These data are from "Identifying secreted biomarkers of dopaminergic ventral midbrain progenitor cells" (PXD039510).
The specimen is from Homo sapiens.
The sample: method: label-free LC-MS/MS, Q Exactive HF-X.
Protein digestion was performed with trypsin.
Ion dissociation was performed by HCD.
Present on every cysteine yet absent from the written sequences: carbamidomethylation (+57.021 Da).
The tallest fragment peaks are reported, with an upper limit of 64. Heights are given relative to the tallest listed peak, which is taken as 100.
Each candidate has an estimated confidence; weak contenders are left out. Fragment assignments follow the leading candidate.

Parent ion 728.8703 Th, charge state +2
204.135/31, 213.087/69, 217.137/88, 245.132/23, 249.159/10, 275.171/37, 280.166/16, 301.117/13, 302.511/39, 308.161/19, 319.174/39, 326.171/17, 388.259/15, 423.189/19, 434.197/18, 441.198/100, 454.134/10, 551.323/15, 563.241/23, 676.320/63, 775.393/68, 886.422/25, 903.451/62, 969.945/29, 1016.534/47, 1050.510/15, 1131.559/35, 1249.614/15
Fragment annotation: y3 +SGR at 319.174, y4 +D at 434.197, y5 +E at 563.241, y6 +L at 676.320, y7 +V at 775.393, y8 +Q at 903.451, y9 +L at 1016.534, y10 +D at 1131.559, b2 +(+26.02)-EG at 213.087, b3 +L at 326.171, b4 +D at 441.198, y8-NH3 at 886.422, b3-H2O at 308.161, b4-H2O at 423.189
Top candidate: (+26.02)-EGLDLQVLEDSGR
Est. probability: 85%
Also possible: none
Modifications: an acetaldehyde adduct on the N-terminus | Monoisotopic mass: 1455.7205 Da | Error: +3.8 ppm | Matched intensity: 63% | From protein: Calsyntenin-1 (CLSTN1, O94985) | Location: 563-575 | Organism: Homo sapiens | Measured neutral mass: 1455.726 Da